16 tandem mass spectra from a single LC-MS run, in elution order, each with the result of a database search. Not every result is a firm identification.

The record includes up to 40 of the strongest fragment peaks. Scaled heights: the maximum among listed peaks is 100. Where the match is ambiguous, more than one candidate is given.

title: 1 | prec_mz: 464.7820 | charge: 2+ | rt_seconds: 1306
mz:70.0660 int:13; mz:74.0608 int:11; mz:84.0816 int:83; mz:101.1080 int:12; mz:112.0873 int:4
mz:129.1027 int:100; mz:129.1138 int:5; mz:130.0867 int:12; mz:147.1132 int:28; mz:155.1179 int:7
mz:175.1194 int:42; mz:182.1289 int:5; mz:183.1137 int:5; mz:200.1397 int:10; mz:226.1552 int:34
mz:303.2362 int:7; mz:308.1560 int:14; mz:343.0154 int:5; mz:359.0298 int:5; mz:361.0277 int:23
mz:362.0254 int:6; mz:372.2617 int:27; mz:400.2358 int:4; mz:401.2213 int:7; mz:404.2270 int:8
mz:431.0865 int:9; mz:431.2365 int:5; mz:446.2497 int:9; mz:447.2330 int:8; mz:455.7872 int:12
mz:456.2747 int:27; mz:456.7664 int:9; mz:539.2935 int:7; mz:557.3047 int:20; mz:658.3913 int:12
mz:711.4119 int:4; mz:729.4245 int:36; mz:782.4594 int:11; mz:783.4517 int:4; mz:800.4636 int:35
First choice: KAAGGATPKK
Match confidence: secure, 99%
Molecular formula: C40H73N13O12
Protein: Histone H1.2 (H1-2, P16403)
Location: 140-149
What each peak is: 70.0660: P immonium; 74.0608: T immonium; 84.0816: K-NH3 immonium; 101.1080: a1; 129.1027: y1-H2O; 130.0867: y1-NH3; 147.1132: y1; 182.1289: b2-H2O; 183.1137: b2-NH3; 200.1397: b2; 372.2617: y3; 456.2747: parent-NH3++; 539.2935: b7-H2O; 557.3047: b7; 658.3913: y7; 711.4119: y8-H2O; 729.4245: y8; 782.4594: b9; 800.4636: y9

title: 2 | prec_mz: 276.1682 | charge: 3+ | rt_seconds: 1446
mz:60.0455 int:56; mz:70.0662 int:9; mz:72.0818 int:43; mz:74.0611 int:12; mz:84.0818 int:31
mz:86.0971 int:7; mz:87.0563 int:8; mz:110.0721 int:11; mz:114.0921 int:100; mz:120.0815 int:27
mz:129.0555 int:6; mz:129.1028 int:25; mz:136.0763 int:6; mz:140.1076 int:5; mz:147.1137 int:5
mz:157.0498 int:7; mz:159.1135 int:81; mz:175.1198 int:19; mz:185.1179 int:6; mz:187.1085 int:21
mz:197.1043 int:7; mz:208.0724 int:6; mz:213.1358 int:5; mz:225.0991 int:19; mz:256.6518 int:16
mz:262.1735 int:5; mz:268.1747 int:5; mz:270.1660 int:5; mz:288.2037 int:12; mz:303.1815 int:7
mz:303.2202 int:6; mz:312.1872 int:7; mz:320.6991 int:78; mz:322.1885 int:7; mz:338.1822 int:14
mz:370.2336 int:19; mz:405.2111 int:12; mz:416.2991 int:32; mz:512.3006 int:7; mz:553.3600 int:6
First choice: SVSHLRK
Match confidence: secure, 98%
Molecular formula: C35H63N13O10
Protein: Annexin A5 (ANXA5, P08758)
Location: 202-208
What each peak is: 60.0455: a1; 72.0818: V immonium; 74.0611: y1++; 84.0818: K-NH3 immonium; 86.0971: L/I immonium; 110.0721: H immonium; 129.1028: y1-H2O; 147.1137: y1; 159.1135: a2; 187.1085: b2; 197.1043: internal SH-CO; 225.0991: internal SH; 270.1660: parent-H2O+++; 312.1872: y5-NH3++; 320.6991: y5++; 338.1822: internal SHL; 370.2336: y6++; 416.2991: y3; 553.3600: y4

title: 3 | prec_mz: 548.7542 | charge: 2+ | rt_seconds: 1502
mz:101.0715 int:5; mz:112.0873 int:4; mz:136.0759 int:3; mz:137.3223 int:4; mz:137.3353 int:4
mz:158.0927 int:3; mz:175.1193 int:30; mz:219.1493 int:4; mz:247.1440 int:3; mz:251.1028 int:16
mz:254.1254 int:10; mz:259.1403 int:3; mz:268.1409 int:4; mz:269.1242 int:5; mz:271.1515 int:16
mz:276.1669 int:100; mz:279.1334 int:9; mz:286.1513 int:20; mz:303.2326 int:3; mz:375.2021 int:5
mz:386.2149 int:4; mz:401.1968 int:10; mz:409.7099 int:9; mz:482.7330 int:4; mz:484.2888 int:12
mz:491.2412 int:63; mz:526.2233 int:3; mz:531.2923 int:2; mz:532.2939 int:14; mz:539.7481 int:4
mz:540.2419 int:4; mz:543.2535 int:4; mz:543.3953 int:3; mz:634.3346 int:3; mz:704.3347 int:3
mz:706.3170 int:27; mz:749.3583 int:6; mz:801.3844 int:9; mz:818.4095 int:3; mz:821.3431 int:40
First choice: DYPSSRDTR
Match confidence: secure, 99%
Molecular formula: C44H69N15O18
What each peak is: 112.0873: R-NH3 immonium; 136.0759: Y immonium; 158.0927: y1-NH3; 175.1193: y1; 251.1028: a2; 259.1403: y2-NH3; 276.1669: y2; 401.1968: y7-NH3++; 409.7099: y7++; 482.7330: y8-NH3++; 491.2412: y8++; 539.7481: parent-H2O++; 540.2419: parent-NH3++; 543.2535: internal PSSRD; 704.3347: y6-NH3; 706.3170: b6; 801.3844: y7-NH3; 818.4095: y7; 821.3431: b7

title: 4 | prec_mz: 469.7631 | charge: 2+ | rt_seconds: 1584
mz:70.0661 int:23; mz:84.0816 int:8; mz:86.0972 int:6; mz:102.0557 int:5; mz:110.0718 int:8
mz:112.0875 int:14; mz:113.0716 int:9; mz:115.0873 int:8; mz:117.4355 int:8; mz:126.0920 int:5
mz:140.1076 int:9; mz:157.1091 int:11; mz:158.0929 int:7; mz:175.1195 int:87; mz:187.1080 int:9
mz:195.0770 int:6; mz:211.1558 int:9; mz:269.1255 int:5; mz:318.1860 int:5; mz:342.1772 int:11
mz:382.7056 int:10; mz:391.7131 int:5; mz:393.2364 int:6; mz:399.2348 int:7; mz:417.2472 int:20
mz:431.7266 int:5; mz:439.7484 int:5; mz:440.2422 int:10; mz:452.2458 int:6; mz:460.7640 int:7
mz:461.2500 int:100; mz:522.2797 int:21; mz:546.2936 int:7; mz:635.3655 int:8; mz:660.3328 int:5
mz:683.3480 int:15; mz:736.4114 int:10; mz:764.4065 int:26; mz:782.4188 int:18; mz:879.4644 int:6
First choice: RVHELER
Match confidence: secure, 99%
Molecular formula: C39H67N15O12
Protein: Dehydrogenase/reductase SDR family member 7 (DHRS7, Q9Y394)
Location: 83-89
What each peak is: 86.0972: L/I immonium; 102.0557: E immonium; 110.0718: H immonium; 112.0875: R-NH3 immonium; 157.1091: y1-H2O; 158.0929: y1-NH3; 175.1195: y1; 318.1860: b5++; 342.1772: y5++; 382.7056: b6++; 391.7131: y6++; 393.2364: b3; 399.2348: y3-H2O; 417.2472: y3; 461.2500: parent-NH3++; 522.2797: b4; 546.2936: y4; 635.3655: b5; 683.3480: y5; 736.4114: a6; 764.4065: b6; 782.4188: y6

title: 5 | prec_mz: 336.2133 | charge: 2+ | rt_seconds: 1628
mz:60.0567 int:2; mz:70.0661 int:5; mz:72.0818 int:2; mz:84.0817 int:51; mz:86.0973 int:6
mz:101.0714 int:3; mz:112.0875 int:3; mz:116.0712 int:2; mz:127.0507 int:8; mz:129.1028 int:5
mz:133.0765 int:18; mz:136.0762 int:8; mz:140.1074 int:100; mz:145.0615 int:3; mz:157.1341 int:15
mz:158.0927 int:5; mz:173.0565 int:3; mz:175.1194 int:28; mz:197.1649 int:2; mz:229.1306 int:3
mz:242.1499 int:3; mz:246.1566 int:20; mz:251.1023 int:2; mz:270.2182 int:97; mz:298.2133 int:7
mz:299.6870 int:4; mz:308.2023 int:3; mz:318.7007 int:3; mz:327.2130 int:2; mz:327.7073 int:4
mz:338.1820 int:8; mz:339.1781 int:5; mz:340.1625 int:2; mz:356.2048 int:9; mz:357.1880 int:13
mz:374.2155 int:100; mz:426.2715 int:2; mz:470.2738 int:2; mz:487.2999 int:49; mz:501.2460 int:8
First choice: LAGLAAR
Match confidence: probable, 95%
Molecular formula: C29H54N10O8
Protein: Aminomethyltransferase, mitochondrial (AMT, P48728)
Location: 255-261
What each peak is: 86.0973: L/I immonium; 112.0875: R-NH3 immonium; 157.1341: a2; 158.0927: y1-NH3; 175.1194: y1; 229.1306: y2-NH3; 242.1499: b3; 246.1566: y2; 327.2130: parent-H2O++; 426.2715: b5; 470.2738: y5-NH3; 487.2999: y5

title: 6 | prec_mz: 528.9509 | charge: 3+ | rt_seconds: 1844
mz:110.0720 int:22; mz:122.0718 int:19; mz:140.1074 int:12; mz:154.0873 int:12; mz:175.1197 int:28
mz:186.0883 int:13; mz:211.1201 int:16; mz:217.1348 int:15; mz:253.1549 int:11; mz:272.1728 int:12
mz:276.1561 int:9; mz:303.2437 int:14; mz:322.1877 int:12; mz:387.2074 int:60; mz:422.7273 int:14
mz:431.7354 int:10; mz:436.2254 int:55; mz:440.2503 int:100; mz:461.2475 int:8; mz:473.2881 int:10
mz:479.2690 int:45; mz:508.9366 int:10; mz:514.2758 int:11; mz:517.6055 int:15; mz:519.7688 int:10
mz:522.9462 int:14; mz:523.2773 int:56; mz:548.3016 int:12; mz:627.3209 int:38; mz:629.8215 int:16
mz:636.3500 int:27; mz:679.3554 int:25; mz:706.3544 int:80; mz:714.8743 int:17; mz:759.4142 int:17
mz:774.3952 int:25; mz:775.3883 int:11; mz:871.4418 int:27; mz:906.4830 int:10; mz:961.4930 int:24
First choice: ARVYTDVNTHRPR
Match confidence: probable, 90%
Molecular formula: C67H109N25O20
What each peak is: 110.0720: H immonium; 175.1197: y1; 211.1201: b2-NH3; 272.1728: y2; 431.7354: y7-NH3++; 440.2503: y7++; 522.9462: parent-H2O+++; 523.2773: parent-NH3+++; 548.3016: y4-NH3; 629.8215: y10++; 679.3554: y11++; 706.3544: b6

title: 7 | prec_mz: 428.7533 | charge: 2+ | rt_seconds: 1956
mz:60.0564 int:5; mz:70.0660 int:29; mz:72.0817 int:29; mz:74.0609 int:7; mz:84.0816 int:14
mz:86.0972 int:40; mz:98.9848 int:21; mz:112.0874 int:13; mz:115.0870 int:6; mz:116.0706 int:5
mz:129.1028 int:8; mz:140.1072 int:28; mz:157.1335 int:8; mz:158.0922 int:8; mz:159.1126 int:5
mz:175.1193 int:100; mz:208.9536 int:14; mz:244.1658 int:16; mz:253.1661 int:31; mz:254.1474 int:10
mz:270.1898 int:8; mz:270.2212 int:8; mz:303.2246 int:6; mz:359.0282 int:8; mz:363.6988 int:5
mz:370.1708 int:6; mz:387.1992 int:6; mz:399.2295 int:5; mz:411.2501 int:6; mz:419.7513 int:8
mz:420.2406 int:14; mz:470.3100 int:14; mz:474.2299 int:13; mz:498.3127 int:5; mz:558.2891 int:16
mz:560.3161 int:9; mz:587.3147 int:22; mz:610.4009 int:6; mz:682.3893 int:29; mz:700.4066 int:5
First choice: LRISPDR
Match confidence: probable, 95%
Molecular formula: C36H65N13O11
Protein: Macrophage migration inhibitory factor (MIF, P14174)
Location: 88-94
What each peak is: 70.0660: P immonium; 86.0972: L/I immonium; 112.0874: R-NH3 immonium; 158.0922: y1-NH3; 175.1193: y1; 253.1661: b2-NH3; 270.1898: b2; 363.6988: y6-NH3++; 370.1708: y3-NH3; 387.1992: y3; 419.7513: parent-H2O++; 420.2406: parent-NH3++; 470.3100: b4; 474.2299: y4; 587.3147: y5; 682.3893: b6

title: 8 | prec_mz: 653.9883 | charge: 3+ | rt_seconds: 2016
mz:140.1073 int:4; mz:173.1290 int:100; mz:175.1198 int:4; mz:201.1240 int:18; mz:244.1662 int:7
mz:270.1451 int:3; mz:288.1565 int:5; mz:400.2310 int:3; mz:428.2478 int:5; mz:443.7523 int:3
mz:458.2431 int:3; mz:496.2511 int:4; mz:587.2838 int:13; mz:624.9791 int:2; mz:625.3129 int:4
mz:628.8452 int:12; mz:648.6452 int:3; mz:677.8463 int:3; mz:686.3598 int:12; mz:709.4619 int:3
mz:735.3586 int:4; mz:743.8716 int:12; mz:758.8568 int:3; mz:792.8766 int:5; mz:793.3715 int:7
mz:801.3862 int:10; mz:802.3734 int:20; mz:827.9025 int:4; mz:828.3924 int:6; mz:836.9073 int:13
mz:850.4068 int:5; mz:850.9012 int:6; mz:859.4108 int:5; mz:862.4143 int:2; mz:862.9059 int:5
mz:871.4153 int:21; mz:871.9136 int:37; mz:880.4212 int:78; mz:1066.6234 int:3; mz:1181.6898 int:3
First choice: SISADDDLQESSRRPQR
Match confidence: secure, 99%
Molecular formula: C77H130N28O32
Protein: Negative elongation factor E (NELFE, P18615)
Location: 113-129
What each peak is: 173.1290: a2; 175.1198: y1; 201.1240: b2; 270.1451: b3-H2O; 288.1565: b3; 400.2310: y3; 443.7523: y7++; 587.2838: y15+++; 624.9791: y16+++; 625.3129: y16+++ 13C; 628.8452: y10++; 677.8463: y11-NH3++; 686.3598: y11++; 735.3586: y12-NH3++; 743.8716: y12++; 792.8766: y13-NH3++; 793.3715: y13-NH3++ 13C; 801.3862: y13++; 827.9025: y14-H2O++; 828.3924: y14-NH3++; 836.9073: y14++; 871.4153: y15-H2O++; 871.9136: y15-NH3++; 880.4212: y15++

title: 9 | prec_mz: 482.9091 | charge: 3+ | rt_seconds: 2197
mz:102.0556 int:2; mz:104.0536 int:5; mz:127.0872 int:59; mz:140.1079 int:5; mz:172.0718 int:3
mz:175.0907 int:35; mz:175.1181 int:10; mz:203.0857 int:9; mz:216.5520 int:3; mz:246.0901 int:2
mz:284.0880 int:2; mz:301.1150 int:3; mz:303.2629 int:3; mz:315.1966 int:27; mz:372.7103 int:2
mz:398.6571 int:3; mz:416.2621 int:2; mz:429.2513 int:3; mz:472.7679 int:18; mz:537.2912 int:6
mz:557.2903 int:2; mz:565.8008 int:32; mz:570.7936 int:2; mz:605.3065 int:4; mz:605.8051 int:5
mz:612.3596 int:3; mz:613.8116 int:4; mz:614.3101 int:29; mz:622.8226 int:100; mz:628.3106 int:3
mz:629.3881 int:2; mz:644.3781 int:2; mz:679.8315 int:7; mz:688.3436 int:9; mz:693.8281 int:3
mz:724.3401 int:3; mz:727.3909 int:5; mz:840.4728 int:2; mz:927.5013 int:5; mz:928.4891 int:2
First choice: AMNGESLDGRQIR
Match confidence: secure, 99%
Molecular formula: C57H99N21O21S
Protein: RNA-binding protein 3 (RBM3, P98179)
Location: 66-78
What each peak is: 102.0556: E immonium; 104.0536: M immonium; 172.0718: internal NG; 175.0907: a2; 175.1181: y1; 203.0857: b2; 246.0901: internal MN; 301.1150: internal NGE; 315.1966: y5++; 372.7103: y6++; 416.2621: y3; 429.2513: y7++; 472.7679: y8++; 537.2912: y9++; 557.2903: y10-NH3++; 565.8008: y10++; 612.3596: y5-NH3; 613.8116: y11-H2O++; 614.3101: y11-NH3++; 622.8226: y11++; 629.3881: y5; 679.8315: y12-NH3++; 688.3436: y12++; 727.3909: y6-NH3; 840.4728: y7-NH3; 927.5013: y8-NH3

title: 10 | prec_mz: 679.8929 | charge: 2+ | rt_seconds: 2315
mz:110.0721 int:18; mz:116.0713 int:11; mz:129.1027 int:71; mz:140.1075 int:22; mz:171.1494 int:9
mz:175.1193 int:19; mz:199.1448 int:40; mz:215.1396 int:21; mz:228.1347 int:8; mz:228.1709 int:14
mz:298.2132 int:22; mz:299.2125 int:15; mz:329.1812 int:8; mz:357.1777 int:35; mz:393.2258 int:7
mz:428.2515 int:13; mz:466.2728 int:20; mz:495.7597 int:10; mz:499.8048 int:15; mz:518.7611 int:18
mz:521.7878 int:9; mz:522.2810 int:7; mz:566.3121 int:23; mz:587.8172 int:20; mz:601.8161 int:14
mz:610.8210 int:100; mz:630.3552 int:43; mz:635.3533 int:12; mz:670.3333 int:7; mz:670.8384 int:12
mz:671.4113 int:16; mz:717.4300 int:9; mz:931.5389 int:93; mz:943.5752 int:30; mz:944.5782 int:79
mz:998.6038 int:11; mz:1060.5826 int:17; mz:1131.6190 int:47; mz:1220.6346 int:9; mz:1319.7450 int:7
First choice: VKAEPAKIEAFR
Match confidence: secure, 99%
Molecular formula: C62H103N17O17
Protein: Phosphoglycerate kinase 1 (PGK1, P00558)
Location: 140-151
What each peak is: 175.1193: y1; 228.1709: b2; 329.1812: internal KAE; 393.2258: y3; 428.2515: b4; 466.2728: y8++; 521.7878: y9-H2O++; 522.2810: y9-NH3++; 566.3121: y10++; 630.3552: y11++; 635.3533: y5; 931.5389: y8; 1060.5826: y9; 1131.6190: y10

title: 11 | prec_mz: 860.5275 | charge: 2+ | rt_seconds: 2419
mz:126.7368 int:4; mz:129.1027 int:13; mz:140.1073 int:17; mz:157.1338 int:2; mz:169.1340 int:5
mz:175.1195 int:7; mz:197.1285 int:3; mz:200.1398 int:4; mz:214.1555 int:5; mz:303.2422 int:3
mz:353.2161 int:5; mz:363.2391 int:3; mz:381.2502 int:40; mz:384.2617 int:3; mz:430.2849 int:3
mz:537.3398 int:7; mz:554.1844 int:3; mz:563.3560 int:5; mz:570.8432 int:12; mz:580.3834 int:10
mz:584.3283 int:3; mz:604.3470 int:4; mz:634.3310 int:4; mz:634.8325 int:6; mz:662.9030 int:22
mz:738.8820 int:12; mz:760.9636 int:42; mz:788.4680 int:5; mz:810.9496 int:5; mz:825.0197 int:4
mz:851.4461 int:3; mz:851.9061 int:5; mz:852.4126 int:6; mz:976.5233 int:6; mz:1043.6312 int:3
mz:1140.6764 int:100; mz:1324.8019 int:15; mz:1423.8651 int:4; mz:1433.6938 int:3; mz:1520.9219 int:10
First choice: KAPVISSTPKLPALAAR
Match confidence: probable, 90%
Molecular formula: C78H138N22O21
Protein: ATPase MORC2 (MORC2, Q9Y6X9)
Location: 643-659
What each peak is: 175.1195: y1; 200.1398: b2; 381.2502: internal APVI; 662.9030: y13++; 760.9636: y15++; 1324.8019: y13; 1423.8651: y14; 1520.9219: y15

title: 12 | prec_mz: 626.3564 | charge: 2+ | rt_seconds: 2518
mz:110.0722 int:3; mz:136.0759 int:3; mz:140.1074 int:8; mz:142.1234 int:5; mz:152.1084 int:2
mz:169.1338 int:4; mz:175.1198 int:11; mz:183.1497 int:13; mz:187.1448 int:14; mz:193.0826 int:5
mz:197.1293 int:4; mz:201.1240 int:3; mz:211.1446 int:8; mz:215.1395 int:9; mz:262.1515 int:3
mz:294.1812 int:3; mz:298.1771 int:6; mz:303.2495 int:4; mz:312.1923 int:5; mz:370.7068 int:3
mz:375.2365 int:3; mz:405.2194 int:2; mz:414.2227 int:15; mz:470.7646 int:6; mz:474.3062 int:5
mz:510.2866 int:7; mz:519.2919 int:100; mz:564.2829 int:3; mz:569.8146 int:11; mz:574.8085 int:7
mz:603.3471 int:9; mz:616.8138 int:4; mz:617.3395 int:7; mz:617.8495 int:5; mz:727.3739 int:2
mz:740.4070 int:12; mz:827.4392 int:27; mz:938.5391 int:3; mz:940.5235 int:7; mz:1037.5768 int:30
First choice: LTPLSHEVISR
Match confidence: secure, 99%
Molecular formula: C55H94N16O17
What each peak is: 110.0722: H immonium; 175.1198: y1; 183.1497: internal PL-CO; 187.1448: a2; 197.1293: b2-H2O; 201.1240: internal LS; 211.1446: internal PL; 215.1395: b2; 262.1515: y2; 294.1812: b3-H2O; 298.1771: internal PLS; 312.1923: b3; 370.7068: y6++; 375.2365: y3; 405.2194: y7-H2O++; 414.2227: y7++; 470.7646: y8++; 474.3062: y4; 510.2866: y9-H2O++; 519.2919: y9++; 564.2829: internal PLSHE; 569.8146: y10++; 603.3471: y5; 617.8495: parent-NH3++; 740.4070: y6; 827.4392: y7; 940.5235: y8; 1037.5768: y9

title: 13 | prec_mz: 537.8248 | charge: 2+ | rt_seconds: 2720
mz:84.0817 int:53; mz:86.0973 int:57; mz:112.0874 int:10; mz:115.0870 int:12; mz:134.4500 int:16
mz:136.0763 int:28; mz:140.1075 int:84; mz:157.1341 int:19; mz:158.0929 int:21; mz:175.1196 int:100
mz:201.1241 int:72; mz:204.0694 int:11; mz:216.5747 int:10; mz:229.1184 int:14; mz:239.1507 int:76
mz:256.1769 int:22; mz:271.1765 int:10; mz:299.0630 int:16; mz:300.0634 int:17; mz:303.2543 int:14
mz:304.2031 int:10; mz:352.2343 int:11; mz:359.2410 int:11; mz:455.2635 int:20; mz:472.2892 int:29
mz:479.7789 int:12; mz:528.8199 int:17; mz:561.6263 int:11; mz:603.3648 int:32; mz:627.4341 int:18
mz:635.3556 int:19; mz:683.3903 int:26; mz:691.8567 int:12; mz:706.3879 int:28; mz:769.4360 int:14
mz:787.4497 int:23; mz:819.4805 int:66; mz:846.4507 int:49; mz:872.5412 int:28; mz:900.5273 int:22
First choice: VRIAYPSLR
Match confidence: secure, 99%
Molecular formula: C49H83N15O12
Protein: Melanoma-associated antigen 4 (MAGEA4, P43358)
Location: 298-306
What each peak is: 86.0973: L/I immonium; 112.0874: R-NH3 immonium; 136.0763: Y immonium; 158.0929: y1-NH3; 175.1196: y1; 201.1241: internal SL; 239.1507: b2-NH3; 256.1769: b2; 271.1765: y2-NH3; 352.2343: b3-NH3; 455.2635: y4-NH3; 472.2892: y4; 479.7789: y8-NH3++; 528.8199: parent-H2O++; 603.3648: b5; 635.3556: y5; 683.3903: b6-NH3; 706.3879: y6; 769.4360: b7-H2O; 787.4497: b7; 819.4805: y7; 872.5412: a8; 900.5273: b8

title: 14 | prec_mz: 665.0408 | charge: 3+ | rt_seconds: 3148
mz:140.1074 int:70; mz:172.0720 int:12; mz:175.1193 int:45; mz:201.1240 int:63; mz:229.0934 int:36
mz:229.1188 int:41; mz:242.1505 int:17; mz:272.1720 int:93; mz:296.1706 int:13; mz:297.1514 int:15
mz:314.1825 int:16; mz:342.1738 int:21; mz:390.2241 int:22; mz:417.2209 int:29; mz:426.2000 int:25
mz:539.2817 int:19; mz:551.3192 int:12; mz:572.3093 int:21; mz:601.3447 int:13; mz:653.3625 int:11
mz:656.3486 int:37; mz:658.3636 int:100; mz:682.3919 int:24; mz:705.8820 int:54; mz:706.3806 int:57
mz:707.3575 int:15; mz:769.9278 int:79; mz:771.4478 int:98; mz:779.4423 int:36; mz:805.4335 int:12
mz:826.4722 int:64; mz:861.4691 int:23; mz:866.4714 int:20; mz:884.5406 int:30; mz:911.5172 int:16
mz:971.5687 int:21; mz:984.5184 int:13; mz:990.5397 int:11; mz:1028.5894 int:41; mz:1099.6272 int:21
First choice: GNGLIKVNGRPLEMIEPR
Match confidence: secure, 99%
Molecular formula: C86H149N27O25S
Protein: Small ribosomal subunit protein uS9 (RPS16, P62249)
Location: 28-45
What each peak is: 172.0720: b2; 175.1193: y1; 229.0934: b3; 272.1720: y2; 314.1825: a4; 342.1738: b4; 390.2241: b8-NH3++; 656.3486: y11++; 705.8820: y12++; 706.3806: y12++ 13C; 769.9278: y13++; 779.4423: b8-NH3; 826.4722: y14++; 861.4691: b16++; 911.5172: y16++; 984.5184: y8

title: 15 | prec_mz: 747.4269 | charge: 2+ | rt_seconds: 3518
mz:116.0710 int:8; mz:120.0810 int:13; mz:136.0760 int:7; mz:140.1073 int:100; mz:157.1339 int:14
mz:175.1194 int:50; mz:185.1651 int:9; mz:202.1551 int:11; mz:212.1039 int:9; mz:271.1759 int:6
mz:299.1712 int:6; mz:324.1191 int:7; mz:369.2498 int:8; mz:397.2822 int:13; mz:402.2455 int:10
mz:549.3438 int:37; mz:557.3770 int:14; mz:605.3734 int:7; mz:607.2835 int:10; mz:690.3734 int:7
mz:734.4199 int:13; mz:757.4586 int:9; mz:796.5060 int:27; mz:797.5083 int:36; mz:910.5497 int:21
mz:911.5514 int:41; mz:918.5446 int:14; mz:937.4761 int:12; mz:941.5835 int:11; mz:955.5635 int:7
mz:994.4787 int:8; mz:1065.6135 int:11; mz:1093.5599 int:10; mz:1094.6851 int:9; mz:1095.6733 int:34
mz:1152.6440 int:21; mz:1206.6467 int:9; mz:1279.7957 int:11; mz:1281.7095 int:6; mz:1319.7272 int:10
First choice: [Gln->pyro-Glu]-QAVDRALAEGVLLR
Match confidence: secure, 99%
Molecular formula: C65H112N20O20
Protein: Glutathione synthetase (GSS, P48637)
Location: 21-34
What each peak is: 175.1194: y1; 271.1759: y2-NH3; 549.3438: y10++; 557.3770: y5; 607.2835: b6-NH3; 757.4586: y7; 937.4761: b9; 941.5835: y9; 1093.5599: b11; 1206.6467: b12; 1319.7272: b13

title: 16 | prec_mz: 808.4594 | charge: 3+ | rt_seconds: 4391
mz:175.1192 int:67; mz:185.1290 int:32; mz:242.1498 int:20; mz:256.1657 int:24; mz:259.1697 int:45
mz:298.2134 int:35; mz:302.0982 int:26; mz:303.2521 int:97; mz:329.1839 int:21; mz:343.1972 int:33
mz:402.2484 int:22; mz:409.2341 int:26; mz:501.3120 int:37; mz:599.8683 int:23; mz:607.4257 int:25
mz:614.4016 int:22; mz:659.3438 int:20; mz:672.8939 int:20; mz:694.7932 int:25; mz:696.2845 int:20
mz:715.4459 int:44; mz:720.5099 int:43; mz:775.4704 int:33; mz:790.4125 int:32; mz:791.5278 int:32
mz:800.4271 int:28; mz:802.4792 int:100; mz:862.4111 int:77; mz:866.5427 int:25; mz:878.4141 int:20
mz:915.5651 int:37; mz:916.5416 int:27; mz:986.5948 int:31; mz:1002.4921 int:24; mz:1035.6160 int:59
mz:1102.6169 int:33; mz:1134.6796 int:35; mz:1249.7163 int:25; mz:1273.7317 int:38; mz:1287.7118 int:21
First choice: none found

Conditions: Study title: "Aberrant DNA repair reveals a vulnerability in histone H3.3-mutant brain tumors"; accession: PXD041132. Sampled organism(s): Homo sapiens. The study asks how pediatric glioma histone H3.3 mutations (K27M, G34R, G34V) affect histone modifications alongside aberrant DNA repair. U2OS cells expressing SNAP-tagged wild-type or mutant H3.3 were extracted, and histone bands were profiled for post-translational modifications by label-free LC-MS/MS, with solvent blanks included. Sample conditions: strain: U2OS; material: cells (histone gel bands from total extract). Enzymatic digestion was performed using trypsin. Instrument: Q Exactive HF; fragmentation: HCD.